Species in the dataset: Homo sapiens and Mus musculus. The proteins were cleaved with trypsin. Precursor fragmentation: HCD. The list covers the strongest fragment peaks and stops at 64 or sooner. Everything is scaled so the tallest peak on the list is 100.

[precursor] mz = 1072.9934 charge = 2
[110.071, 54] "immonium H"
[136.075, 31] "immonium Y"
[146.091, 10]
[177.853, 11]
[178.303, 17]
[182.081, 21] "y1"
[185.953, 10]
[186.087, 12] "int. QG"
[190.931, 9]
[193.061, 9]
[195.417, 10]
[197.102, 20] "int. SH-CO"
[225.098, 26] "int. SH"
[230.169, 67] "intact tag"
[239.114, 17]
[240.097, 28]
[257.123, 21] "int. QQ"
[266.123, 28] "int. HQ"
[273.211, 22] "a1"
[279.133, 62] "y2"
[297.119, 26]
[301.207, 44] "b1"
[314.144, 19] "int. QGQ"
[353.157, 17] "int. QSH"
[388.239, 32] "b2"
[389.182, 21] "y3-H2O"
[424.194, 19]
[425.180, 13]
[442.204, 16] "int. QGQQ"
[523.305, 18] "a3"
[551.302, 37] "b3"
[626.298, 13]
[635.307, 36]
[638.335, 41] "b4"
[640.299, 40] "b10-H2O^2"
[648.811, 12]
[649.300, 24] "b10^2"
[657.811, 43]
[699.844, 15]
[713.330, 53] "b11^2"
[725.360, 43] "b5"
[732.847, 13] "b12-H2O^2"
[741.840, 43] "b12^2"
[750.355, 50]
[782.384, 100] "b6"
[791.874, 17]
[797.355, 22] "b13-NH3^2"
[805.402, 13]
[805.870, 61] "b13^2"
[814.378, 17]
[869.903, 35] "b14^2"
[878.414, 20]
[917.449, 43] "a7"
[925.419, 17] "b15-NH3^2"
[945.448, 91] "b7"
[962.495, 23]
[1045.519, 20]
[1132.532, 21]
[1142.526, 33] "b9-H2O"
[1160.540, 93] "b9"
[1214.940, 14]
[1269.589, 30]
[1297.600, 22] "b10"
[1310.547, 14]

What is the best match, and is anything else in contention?
* (tmt)-ASYSSGYQSHQGQQQPY: 99%

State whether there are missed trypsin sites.
Count: 0.

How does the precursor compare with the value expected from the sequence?
Compared with the calculated m/z (1072.9954), the error amounts to -1.8 ppm.